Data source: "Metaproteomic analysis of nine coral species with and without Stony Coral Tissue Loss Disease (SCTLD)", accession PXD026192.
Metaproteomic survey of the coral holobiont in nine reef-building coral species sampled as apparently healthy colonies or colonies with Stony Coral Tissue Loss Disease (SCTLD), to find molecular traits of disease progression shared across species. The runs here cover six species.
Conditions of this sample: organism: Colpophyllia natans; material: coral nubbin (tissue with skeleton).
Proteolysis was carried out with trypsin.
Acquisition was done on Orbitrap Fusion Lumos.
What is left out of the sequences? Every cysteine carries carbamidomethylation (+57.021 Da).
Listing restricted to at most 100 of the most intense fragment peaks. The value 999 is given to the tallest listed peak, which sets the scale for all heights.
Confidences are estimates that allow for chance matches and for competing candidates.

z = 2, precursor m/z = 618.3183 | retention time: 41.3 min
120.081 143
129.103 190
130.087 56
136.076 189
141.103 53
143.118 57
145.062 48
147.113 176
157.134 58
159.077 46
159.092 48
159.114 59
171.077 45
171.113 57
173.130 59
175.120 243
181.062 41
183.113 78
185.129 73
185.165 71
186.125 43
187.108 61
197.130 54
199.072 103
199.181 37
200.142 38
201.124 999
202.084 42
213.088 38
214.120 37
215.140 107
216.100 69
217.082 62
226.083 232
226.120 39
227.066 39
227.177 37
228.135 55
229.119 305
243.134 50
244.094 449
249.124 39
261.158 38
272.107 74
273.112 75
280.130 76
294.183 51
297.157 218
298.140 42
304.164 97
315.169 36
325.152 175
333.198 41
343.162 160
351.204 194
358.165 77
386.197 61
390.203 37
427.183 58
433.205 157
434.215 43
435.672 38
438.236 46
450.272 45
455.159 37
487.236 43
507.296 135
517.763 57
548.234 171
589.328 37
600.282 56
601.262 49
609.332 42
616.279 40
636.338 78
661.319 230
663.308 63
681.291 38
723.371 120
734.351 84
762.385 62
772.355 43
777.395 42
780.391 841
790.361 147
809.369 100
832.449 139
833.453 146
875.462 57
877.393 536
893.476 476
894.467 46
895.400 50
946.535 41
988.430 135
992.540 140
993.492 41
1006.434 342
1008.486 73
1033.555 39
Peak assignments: [(120.081, "imm F"), (129.103, "y1-H2O"), (130.087, "y1-NH3"), (147.113, "y1"), (202.084, "int. GSG"), (216.100, "a2"), (226.083, "b2-H2O"), (227.066, "b2-NH3"), (244.094, "b2"), (294.183, "y2"), (315.169, "a3"), (325.152, "b3-H2O"), (343.162, "b3"), (351.204, "y3"), (438.236, "y4"), (723.371, "y7"), (762.385, "y8-H2O"), (780.391, "y8"), (875.462, "y9-H2O"), (893.476, "y9"), (992.540, "y10")]
Peptide: ENVLGEVGSGFK (prob. 0.99)
Modified residues: none
Monoisotopic mass: 1234.6194 Da
Precursor error: +2.2 ppm
Explained intensity: 33%
Bonds covered: 8 of 11
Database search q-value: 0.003
Observed mass: 1234.622 Da
Specificity: one end was not made by the enzyme
Order taken from the database: E1-N2, E6-G8